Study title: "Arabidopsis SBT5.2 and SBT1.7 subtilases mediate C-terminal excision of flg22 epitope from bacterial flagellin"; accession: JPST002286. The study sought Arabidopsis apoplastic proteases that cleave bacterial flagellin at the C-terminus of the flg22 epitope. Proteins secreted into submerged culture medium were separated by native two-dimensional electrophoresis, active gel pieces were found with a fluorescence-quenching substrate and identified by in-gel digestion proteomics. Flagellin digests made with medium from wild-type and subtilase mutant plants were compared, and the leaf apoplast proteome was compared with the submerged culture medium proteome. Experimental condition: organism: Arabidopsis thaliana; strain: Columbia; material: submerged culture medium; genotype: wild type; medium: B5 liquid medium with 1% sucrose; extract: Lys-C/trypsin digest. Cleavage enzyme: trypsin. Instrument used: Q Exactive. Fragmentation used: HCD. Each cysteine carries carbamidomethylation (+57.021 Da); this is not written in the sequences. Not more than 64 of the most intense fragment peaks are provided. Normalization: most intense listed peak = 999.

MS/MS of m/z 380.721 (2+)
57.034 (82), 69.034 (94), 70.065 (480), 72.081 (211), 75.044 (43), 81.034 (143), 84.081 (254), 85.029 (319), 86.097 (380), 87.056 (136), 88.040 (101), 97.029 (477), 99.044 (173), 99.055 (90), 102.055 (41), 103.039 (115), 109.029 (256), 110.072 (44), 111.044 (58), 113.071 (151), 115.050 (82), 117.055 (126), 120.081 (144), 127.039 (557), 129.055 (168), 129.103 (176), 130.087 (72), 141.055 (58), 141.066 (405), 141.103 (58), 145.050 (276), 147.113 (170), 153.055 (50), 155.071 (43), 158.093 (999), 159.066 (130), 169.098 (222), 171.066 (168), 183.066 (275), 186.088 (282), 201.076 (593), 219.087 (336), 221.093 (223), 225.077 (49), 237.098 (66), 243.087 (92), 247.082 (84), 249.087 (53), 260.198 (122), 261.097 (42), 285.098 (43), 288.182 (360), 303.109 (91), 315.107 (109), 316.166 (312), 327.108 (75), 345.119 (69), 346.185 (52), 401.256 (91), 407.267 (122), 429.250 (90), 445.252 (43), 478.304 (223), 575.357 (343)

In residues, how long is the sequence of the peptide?
7 amino acid residues.

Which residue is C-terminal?
Lysine, written K.

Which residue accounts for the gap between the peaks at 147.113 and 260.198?
The distance between the peaks is 113.085, which fits the residue mass of leucine or isoleucine (L/I), 113.084.

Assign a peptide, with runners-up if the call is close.
1. NAPAFLK - 0.99

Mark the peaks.
m/z 158.093: a2
m/z 70.065: imm P
m/z 86.097: imm L/I
m/z 288.182: y5^2
m/z 575.357: y5
m/z 316.166: internal PAF
m/z 186.088: b2
m/z 84.081: imm K-NH3
m/z 478.304: y4
m/z 129.103: y1-H2O
m/z 147.113: y1
m/z 120.081: imm F
m/z 87.056: a1
m/z 260.198: y2
m/z 407.267: y3
m/z 429.250: internal PAFL
m/z 130.087: y1-NH3

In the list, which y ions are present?
y1, y2, y3, y4 and y5.

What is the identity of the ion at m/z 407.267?
The peak at m/z 407.267 comes from y3, that is, the last 3 residues (FLK), charge 1+.

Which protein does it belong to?
L-gulonolactone oxidase 2 (GULLO2, Q6NQ66, Arabidopsis thaliana), residues 508 to 514 (other genes whose proteins hold it: 5).

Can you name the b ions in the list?
b2.